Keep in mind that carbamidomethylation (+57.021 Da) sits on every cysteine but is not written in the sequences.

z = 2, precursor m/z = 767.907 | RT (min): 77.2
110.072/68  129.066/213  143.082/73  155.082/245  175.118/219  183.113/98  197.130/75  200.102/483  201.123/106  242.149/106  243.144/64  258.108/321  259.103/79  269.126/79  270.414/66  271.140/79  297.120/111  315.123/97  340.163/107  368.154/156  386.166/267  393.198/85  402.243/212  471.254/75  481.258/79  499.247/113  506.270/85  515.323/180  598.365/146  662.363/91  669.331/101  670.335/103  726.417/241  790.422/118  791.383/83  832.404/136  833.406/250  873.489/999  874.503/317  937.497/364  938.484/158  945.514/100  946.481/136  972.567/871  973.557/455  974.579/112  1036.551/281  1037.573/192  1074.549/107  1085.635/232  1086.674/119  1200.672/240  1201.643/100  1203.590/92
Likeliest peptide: GAAADIVFQM[Oxidation]IGGIR, 80%; alternatively GAAADIVFQM[Oxidation]LGGIR, 15%
Measured neutral mass: 1533.799 Da
Fragment ions, taking the likeliest candidate:
175.118	y1
402.243	y4
515.323	y5
662.363	y6
790.422	y7
937.497	y8
1036.551	y9
129.066	b2
200.102	b3
271.140	b4
386.166	b5
499.247	b6
598.365	y6-CH4SO
873.489	y8-CH4SO
1200.672	y11-CH4SO
368.154	b5-H2O
243.144	a4
471.254	a6
258.108	AAD internal

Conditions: The study's record names Streptococcus pneumoniae TIGR4 and Streptococcus pneumoniae D39. Conditions of this sample: strain: TIGR4; genotype: wild type; material: cell lysate; extract: size-exclusion fractions 4-5, >10 kDa, SDS-PAGE band. The protease here was trypsin. Mass spectrometer: Q Exactive HF.